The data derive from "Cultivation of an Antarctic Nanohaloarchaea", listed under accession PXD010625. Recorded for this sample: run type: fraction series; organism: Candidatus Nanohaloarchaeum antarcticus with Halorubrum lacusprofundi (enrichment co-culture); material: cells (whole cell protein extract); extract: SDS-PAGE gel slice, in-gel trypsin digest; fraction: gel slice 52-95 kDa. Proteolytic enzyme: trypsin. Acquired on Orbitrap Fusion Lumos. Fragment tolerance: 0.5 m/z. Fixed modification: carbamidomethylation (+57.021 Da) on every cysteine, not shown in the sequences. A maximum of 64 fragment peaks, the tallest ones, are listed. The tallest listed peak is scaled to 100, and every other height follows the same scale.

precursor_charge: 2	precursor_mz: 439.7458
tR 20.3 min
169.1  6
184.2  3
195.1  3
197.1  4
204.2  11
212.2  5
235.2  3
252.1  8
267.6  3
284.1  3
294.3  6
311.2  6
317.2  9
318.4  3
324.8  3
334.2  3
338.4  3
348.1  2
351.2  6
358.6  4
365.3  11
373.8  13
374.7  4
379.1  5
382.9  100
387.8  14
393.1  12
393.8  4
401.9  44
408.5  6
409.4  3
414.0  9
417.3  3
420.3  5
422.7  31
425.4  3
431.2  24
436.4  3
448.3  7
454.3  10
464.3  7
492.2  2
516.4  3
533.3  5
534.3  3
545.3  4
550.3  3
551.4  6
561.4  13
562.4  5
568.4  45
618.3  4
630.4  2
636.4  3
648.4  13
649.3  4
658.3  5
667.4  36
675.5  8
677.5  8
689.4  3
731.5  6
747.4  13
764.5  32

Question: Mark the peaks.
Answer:
y7(2+): 382.9
y5: 568.4
y6: 667.4
y7: 764.5
y7-NH3: 747.4
y2: 204.2
y4: 454.3
y3: 317.2
b6: 675.5
b3-NH3: 294.3
b3: 311.2
b2: 212.2
b6-NH3: 658.3
b5-NH3: 545.3
a2: 184.2
b2-NH3: 195.1
b4: 425.4

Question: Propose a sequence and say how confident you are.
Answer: NPVNHIGK - 0.99

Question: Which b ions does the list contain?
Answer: b2, b3, b4 and b6.

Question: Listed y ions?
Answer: y2, y3, y4, y5, y6 and y7.